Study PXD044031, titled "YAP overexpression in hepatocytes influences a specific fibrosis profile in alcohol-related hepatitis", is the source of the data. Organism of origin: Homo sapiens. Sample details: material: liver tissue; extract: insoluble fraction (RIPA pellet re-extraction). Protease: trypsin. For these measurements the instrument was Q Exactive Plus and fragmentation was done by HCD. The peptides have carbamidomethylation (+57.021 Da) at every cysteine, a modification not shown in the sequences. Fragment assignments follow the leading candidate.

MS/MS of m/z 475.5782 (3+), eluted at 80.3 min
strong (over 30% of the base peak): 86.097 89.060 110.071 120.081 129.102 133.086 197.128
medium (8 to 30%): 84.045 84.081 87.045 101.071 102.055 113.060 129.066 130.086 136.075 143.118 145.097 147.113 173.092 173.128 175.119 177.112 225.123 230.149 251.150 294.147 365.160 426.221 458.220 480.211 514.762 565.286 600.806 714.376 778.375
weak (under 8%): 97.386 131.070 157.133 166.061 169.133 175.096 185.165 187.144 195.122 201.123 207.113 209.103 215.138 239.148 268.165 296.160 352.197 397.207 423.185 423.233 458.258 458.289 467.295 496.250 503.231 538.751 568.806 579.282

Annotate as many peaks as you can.
| m/z | ion |
|---|---|
| 147.113 | y1 |
| 294.147 | y2 |
| 480.211 | y4 |
| 579.282 | y5 |
| 778.375 | y7 |
| 458.220 | y8++ |
| 514.762 | y9++ |
| 565.286 | y10++ |
| 600.806 | y11++ |
| 225.123 | b2 |
| 296.160 | b3 |
| 397.207 | b4 |
| 129.102 | y1-H2O |
| 130.086 | y1-NH3 |
| 230.149 | y2-CH4SO |
| 714.376 | y7-CH4SO |
| 426.221 | y8-CH4SO++ |
| 568.806 | y11-CH4SO++ |
| 207.113 | b2-H2O |
| 84.045 | a1 |
| 197.128 | a2 |
| 268.165 | a3 |
| 145.097 | int AT-CO |
| 173.092 | int AT |
| 187.144 | int TL-CO |
| 209.103 | int HA |
| 215.138 | int TL |
| 251.150 | int LH |
| 352.197 | int TLH |
| 423.233 | int ATLH |
| 84.081 | K-NH3 immonium |
| 86.097 | L/I immonium |
| 101.071 | Q immonium |
| 110.071 | H immonium |

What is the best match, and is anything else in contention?
(-17.03)-QIATLHAQVADM(+15.99)K (0.99)

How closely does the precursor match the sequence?
The theoretical m/z is 475.5783, which gives an error of -0.1 ppm.

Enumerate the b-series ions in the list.
b2, b3 and b4.

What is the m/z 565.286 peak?
The peak at m/z 565.286 comes from y10++, that is, the last 10 residues (TLHAQVADMK), charge 2+.